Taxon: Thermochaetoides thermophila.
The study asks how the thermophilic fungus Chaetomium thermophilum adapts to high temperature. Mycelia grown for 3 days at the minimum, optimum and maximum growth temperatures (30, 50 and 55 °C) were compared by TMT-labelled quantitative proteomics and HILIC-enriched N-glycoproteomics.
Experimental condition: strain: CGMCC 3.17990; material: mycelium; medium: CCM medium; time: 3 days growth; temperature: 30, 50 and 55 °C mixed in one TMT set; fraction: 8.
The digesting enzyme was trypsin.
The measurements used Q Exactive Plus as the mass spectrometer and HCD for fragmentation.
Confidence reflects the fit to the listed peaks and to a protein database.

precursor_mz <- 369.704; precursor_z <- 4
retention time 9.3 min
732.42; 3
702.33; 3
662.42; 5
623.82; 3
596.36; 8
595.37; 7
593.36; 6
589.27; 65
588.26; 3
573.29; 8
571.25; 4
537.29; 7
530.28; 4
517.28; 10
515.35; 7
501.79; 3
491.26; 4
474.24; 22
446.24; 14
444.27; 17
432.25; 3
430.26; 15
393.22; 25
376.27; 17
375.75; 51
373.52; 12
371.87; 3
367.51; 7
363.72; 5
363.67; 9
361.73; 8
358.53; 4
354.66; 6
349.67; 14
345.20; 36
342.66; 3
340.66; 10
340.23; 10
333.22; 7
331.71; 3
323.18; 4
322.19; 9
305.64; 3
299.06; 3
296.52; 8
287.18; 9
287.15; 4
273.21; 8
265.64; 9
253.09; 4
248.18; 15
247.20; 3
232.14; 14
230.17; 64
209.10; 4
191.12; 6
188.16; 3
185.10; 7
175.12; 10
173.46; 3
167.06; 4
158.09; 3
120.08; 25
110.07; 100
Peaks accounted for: 376.27 y1 +K[TMT6plex], 340.23 y3²⁺ +FR, 375.75 y4²⁺ +A, 444.27 y5²⁺ +H, 296.52 y5³⁺, 501.79 y6²⁺ +D, 345.20 b1 +[TMT6plex]-D, 474.24 b2 +E, 589.27 b3 +D, 363.67 b4²⁺ +H, 367.51 b7³⁺ +AFR, 515.35 y2-NH3, 662.42 y3-NH3, 331.71 y3-NH3²⁺, 571.25 b3-H2O, 354.66 b4-H2O²⁺, 446.24 a2, 209.10 int(HA), 253.09 int(DH), 110.07 imm. H, 120.08 imm. F, 230.17 intact tag
Ranked matches: {"[TMT6plex]-DEDHAFRK[TMT6plex]": "99%"}
Monoisotopic mass: 1474.7934 Da
Intensity explained: 62%
Backbone bonds with an ion: 6 of 7
Protein match: Small ribosomal subunit protein eS1 (RPS1, G0S7T8)
Protein positions: 76-83
Precursor neutral mass: 1474.787 Da
Order taken from the database: F6-R7